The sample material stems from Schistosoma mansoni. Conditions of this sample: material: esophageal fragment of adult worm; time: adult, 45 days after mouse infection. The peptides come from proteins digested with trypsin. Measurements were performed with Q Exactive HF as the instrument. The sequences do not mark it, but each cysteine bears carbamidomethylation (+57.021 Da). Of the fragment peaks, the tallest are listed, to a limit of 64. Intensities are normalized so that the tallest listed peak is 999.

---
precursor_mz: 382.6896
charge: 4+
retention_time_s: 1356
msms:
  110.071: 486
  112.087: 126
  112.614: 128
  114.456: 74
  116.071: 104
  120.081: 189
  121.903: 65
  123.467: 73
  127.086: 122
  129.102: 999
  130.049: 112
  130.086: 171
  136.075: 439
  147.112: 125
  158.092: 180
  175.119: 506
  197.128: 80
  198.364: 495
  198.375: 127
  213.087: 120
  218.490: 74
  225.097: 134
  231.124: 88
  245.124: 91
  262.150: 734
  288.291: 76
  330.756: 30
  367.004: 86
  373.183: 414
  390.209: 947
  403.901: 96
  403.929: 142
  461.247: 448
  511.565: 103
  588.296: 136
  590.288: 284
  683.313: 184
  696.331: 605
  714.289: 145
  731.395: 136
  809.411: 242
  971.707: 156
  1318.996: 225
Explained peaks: 175.119 -> y1, 262.150 -> y2, 390.209 -> y3, 461.247 -> y4, 231.124 -> y4^2, 590.288 -> y5, 696.331 -> b6, 809.411 -> b7, 158.092 -> y1-NH3, 245.124 -> y2-NH3, 373.183 -> y3-NH3, 110.071 -> imm. H, 112.087 -> imm. R-NH3
Putative IDs: {"KHAETELEEAQSR": "99%"}
Molecular formula: C62H102N20O25 | Mass error: -2.1 ppm | Cleavages seen: 7 of 12 | Observed mass: 1526.729 Da | Order not shown by the fragments: K1-E6